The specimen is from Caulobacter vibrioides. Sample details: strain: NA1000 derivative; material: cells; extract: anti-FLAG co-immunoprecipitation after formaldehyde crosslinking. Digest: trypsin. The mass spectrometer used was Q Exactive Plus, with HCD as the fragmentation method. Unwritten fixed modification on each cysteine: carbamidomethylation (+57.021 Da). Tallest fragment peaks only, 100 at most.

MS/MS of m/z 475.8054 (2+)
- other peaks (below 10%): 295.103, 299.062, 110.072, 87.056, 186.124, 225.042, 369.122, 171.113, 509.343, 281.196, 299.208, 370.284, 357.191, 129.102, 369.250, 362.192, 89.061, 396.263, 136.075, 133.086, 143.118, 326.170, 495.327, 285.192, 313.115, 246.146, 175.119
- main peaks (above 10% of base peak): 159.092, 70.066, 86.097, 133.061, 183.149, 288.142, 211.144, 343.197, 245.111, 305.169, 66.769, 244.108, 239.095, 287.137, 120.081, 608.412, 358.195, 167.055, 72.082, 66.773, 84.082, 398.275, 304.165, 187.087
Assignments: y1+ 133.061, y2+ 246.146, y3+ 343.197, b2+ 186.124, b3+ 299.208, b4+ 398.275, b5+ 495.327, b6+ 608.412, y3-NH3+ 326.170, b3-H2O+ 281.196, immonium P 70.066, immonium V 72.082, immonium K-NH3 84.082, immonium L/I 86.097, immonium N 87.056
Leading candidate: GKLVPIPIN
Confidence: almost certain, 99%
Modified residues: none; Calculated monoisotopic mass: 949.5961 Da; Precursor error: +0.2 ppm; Intensity explained: 33%; Bond coverage: 7 of 8; From protein: UDP-galactopyranose mutase (CCNA_00465, A0A0H3C4Q9); Protein positions: 95-103; Species: Caulobacter vibrioides; Stretches of unproven order: G1-K2